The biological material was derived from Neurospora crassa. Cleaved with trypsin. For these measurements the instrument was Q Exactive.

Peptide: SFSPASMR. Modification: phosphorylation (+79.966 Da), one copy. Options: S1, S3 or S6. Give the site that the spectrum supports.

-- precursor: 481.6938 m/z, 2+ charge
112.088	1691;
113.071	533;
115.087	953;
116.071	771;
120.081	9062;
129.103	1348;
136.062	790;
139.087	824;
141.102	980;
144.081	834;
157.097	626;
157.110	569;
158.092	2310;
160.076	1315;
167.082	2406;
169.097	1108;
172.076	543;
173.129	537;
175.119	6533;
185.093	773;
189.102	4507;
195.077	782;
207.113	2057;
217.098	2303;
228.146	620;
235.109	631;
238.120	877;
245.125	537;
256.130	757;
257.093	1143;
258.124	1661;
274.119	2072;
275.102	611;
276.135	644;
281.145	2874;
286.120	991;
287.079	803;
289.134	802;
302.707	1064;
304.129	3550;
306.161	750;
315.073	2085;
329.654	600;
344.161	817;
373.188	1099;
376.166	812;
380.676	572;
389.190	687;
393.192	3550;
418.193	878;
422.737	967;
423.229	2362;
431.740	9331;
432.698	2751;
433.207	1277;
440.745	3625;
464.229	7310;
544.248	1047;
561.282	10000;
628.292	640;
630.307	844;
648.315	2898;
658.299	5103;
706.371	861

The peptide is S[+79.9663]FSPASMR, with the modification on S1. Compatible with b2 at 315.073 and y6 at 648.315: S1. Not compatible: S3. Ion evidence (y3 at 393.192, y4 at 464.229 and y5 at 561.282) fits S1, not S6.

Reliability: probable
Alternative assignments: SFS[+79.9663]PASMR (outside chance)
Marked peaks for the leading candidate: 112.09 (imm R-NH3), 120.08 (imm F), 141.10 (internal PA-CO), 157.10 (internal SP-CO), 157.11 (y1-H2O), 158.09 (y1-NH3), 167.08 (internal SP-H2O), 169.10 (internal PA), 175.12 (y1), 185.09 (internal SP), 207.11 (internal FS-CO), 217.10 (b2-H3PO4), 235.11 (internal FS), 238.12 (internal SPA-H2O), 256.13 (internal SPA), 281.15 (y5++), 287.08 (a2), 289.13 (y2-NH3), 304.13 (b3-H3PO4), 306.16 (y2), 315.07 (b2), 376.17 (y3-NH3), 389.19 (y7-H2O++), 393.19 (y3), 464.23 (y4), 561.28 (y5), 630.31 (y6-H2O), 648.32 (y6)